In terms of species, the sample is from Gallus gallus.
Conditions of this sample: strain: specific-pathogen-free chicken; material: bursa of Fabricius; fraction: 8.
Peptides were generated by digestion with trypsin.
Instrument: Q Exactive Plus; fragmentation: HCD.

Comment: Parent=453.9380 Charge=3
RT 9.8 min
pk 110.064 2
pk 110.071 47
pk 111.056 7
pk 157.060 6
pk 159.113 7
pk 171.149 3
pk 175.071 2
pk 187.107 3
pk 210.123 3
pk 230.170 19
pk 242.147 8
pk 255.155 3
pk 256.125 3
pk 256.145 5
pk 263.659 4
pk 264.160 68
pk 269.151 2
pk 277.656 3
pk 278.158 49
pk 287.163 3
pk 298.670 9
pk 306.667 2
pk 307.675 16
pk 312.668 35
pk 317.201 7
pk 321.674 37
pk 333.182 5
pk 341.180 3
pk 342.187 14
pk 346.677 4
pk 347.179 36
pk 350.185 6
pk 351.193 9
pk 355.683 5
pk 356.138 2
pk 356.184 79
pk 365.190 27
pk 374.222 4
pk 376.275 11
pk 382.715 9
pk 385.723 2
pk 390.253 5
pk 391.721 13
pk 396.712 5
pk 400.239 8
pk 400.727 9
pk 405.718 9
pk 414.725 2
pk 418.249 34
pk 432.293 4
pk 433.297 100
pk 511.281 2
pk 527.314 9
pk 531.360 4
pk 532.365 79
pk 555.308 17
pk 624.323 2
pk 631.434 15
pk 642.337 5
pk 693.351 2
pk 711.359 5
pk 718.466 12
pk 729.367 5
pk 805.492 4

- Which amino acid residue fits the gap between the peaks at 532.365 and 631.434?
  Delta = 99.069; match: valine (V) (residue mass 99.068).

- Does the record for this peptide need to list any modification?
  Yep: a TMT 6/10/11-plex tag on the N-terminus and a TMT 6/10/11-plex tag on K9.

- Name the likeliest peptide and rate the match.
  1) (tmt)-STHSSVVGK(tmt) 99%

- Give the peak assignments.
  y1: 376.275
y2: 433.297
y3: 532.365
y4: 631.434
y5: 718.466
y6: 805.492
b1: 317.201
b2: 418.249
b3: 555.308
b3(2+): 278.158
b4: 642.337
b4(2+): 321.674
b5: 729.367
b5(2+): 365.190
b6(2+): 414.725
b2-18: 400.239
b3-18(2+): 269.151
b4-18: 624.323
b4-18(2+): 312.668
b5-18: 711.359
b5-18(2+): 356.184
b6-18(2+): 405.718
a2: 390.253
a3: 527.314
int(SS-18): 157.060
int(SV-28): 159.113
int(SS): 175.071
int(SV): 187.107
Imm-H: 110.071
intact tag: 230.170

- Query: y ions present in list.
  y1, y2, y3, y4, y5 and y6.

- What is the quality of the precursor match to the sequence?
  m/z (calc) = 453.9381; error = -0.1 ppm.